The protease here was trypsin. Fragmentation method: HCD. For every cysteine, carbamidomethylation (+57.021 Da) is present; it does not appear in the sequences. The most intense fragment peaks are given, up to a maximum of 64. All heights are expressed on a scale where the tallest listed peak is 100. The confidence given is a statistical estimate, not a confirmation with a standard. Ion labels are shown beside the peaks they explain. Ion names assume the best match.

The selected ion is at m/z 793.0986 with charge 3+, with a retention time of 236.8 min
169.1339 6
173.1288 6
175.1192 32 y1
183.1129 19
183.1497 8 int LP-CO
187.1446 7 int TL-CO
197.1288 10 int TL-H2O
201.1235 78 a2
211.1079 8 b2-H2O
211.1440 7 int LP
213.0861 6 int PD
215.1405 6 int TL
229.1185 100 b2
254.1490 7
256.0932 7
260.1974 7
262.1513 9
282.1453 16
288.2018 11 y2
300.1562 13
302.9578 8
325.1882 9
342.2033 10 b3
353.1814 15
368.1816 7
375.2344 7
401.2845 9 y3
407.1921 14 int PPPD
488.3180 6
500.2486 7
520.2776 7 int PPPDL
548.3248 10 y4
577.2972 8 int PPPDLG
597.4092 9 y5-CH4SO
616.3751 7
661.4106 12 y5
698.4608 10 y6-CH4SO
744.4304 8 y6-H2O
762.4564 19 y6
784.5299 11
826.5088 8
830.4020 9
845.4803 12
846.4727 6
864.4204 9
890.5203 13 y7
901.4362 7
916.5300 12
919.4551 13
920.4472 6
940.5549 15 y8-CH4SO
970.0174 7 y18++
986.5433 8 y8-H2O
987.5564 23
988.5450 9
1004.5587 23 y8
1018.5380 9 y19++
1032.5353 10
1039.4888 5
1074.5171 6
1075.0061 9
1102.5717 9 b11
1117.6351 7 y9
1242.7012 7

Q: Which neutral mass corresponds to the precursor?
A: 2376.274 Da, calculated as (m/z − 1.00728) × 3.

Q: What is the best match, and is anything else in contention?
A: {"VELPPPDLGPSSALNQTLM[Oxidation]LLR": "very high"}

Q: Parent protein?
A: Conserved oligomeric Golgi complex subunit 6 (COG6, Q9Y2V7), residues 429 to 450.

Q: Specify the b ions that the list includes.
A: b2, b3 and b11.